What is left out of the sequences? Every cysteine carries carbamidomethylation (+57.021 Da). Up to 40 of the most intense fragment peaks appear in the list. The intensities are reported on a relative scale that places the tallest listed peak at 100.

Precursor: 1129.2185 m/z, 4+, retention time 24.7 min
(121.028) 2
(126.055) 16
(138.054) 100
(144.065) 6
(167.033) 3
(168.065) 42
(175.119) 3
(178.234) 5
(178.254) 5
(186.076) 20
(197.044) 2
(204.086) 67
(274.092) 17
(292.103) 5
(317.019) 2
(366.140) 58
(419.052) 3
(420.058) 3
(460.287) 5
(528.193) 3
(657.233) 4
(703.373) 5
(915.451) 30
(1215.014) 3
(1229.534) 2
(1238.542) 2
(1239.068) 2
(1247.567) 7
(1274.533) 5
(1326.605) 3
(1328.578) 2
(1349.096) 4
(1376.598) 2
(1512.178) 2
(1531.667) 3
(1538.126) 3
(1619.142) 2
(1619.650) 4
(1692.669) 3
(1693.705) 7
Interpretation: unknown

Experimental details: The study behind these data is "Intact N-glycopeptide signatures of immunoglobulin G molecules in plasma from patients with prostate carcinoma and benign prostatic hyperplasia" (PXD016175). The origin of the sample is Homo sapiens. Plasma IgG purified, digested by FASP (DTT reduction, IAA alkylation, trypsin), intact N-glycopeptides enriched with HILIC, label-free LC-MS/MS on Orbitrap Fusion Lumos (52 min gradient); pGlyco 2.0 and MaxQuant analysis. Recorded for this sample: material: blood plasma, purified IgG; clinical group: benign prostatic hyperplasia; extract: HILIC N-glycopeptide enrichment. The digest was prepared with trypsin. The spectra come from Orbitrap Fusion Lumos, and fragmentation was by HCD.